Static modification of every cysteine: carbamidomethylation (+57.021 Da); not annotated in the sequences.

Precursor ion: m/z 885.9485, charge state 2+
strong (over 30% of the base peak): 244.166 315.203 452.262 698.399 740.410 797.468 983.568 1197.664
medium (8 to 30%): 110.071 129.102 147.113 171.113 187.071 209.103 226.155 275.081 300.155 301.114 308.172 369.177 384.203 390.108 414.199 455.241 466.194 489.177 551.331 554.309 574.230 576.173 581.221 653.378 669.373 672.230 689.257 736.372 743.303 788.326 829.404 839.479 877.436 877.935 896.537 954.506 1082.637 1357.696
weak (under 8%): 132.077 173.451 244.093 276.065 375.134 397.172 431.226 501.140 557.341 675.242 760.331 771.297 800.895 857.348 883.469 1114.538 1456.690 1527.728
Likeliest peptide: LGENCDVSVVFVHAPK (confident, 99%)
PTMs: only the fixed ones | Calculated monoisotopic mass: 1769.8771 Da | Bond coverage: 15 of 15 | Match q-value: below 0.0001 | From protein: ABC-type tungstate transport system, periplasmic binding protein (SMUL_2865, A0AA86AQK6) | Residues: 70-85 | Order not fixed by the main ion series: none
Fragment assignments: {"983.568": "y9", "244.166": "y2", "452.262": "y4", "698.399": "y6", "315.203": "y3", "797.468": "y7", "1197.664": "y11", "1082.637": "y10", "896.537": "y8", "414.199": "b4", "551.331": "y5", "689.257": "b6", "209.103": "int(HA)", "390.108": "int(NCD)", "110.071": "imm(H)", "300.155": "b3", "455.241": "int(FVHA)", "1357.696": "y12", "171.113": "b2", "301.114": "int(GEN)", "275.081": "int(NC)", "877.935": "prec-NH3(2+) M+1", "147.113": "y1", "226.155": "y2-H2O", "129.102": "y1-H2O", "736.372": "y13(2+)", "877.436": "prec-NH3(2+)", "829.404": "y15(2+)", "672.230": "b6-NH3", "788.326": "b7", "308.172": "int(VHA)", "574.230": "b5", "489.177": "int(NCDV)", "187.071": "int(GE)", "384.203": "int(FVH)", "1527.728": "b14", "1456.690": "b13", "244.093": "int(EN)", "771.297": "b7-NH3", "375.134": "int(CDV)", "397.172": "b4-NH3", "276.065": "int(CD)", "857.348": "b8-H2O", "760.331": "a7", "800.895": "y14(2+)"}

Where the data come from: Species listed for the study: Sulfurospirillum multivorans and Sulfurospirillum cavolei NBRC 109482. Sample details: material: cells; extract: crude extract, short SDS gel cleanup. The proteins were cleaved with trypsin. The measurements used Orbitrap Fusion as the mass spectrometer and HCD for fragmentation.